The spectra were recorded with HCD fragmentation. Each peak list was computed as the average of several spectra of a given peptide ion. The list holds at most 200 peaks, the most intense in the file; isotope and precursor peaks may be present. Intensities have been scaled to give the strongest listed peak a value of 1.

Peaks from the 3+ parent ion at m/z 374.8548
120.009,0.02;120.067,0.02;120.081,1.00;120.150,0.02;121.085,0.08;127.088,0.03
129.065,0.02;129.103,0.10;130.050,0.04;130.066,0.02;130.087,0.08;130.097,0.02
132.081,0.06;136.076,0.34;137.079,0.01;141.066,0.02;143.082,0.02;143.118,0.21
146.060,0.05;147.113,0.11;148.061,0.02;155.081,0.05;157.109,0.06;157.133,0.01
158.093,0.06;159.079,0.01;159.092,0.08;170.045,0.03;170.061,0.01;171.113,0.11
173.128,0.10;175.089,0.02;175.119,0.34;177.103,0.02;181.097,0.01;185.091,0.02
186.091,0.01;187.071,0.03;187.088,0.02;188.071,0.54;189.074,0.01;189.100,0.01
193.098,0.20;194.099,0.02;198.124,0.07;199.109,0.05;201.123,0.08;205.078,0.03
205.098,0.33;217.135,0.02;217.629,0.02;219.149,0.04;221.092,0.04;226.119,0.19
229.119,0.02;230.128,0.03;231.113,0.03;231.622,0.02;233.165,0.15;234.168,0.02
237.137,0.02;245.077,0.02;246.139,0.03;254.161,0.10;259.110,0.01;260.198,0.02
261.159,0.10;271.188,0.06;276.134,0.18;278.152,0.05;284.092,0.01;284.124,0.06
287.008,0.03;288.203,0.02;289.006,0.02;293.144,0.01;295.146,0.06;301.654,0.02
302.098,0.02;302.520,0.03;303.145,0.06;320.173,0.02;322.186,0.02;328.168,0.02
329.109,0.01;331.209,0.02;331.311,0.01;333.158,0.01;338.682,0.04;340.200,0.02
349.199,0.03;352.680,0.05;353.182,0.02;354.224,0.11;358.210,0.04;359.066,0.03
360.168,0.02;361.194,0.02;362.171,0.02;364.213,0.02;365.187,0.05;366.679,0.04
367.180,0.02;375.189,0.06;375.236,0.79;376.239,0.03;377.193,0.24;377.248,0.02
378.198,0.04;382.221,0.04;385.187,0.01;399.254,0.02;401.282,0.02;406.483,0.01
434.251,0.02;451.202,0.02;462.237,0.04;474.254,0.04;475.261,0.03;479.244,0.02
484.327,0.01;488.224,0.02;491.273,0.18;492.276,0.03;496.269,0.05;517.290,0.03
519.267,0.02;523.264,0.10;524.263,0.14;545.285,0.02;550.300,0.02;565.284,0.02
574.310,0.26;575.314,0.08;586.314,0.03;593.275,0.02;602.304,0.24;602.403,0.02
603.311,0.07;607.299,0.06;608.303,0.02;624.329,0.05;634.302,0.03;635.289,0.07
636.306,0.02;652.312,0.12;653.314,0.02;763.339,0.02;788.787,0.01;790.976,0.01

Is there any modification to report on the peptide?
None.

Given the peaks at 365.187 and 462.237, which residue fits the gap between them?
A gap of 97.050 fits proline (P), residue mass 97.053.

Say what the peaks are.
[(147.113, "y1"), (278.152, "y2"), (365.187, "y3"), (462.237, "y4"), (231.622, "y4++"), (519.267, "y5"), (763.339, "y7"), (261.159, "b2"), (129.103, "y1-H2O"), (130.087, "y1-NH3"), (233.165, "a2"), (120.081, "immonium F"), (121.085, "immonium F isotope"), (234.168, "a2 isotope")]

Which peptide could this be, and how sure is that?
#1 IFVDEGPSMK - 99%

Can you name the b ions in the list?
b2.

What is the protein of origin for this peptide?
Large ribosomal subunit protein uL22 (rplV, P61175), residues 74 to 83.